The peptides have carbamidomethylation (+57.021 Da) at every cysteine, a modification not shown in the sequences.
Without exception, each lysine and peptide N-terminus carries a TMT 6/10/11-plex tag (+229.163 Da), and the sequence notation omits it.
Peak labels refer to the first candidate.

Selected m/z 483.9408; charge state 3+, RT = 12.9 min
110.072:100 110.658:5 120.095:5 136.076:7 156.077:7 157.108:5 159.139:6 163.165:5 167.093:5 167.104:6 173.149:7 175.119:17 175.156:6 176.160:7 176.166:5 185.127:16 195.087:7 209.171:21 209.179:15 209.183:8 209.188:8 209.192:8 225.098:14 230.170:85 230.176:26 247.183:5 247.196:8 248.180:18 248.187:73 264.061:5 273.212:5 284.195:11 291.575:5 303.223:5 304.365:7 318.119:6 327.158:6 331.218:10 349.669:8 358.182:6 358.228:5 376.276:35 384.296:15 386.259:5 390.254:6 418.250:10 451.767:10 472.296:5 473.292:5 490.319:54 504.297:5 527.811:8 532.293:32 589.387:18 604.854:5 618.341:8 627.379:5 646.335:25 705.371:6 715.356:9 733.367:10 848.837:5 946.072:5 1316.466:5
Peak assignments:
230.170,intact tag
303.223,a1
331.218,b1
376.276,y1
390.254,a2
418.250,b2
473.292,y2-17
490.319,y2
504.297,a3
532.293,b3
589.387,y3
618.341,a4
646.335,b4
705.371,a5
715.356,b5-18
733.367,b5
ID: TSNNSQVNK (near certain)
Modifications: only the fixed ones; Chemical formula: C54[13C]8H106N16[15N]2O21; Precursor error: +1.2 ppm; From protein: Serine incorporator 1 (SERINC1, Q9NRX5); Species: Homo sapiens; Neutral mass: 1448.801 Da; Order not fixed by the main ion series: none

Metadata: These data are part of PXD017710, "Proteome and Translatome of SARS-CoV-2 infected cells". The analysed material came from Homo sapiens. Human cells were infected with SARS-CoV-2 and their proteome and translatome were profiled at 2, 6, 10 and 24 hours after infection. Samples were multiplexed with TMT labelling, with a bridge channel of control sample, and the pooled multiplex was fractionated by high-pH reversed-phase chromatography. The digest was prepared with trypsin. How were the spectra acquired? On Q Exactive HF, using HCD.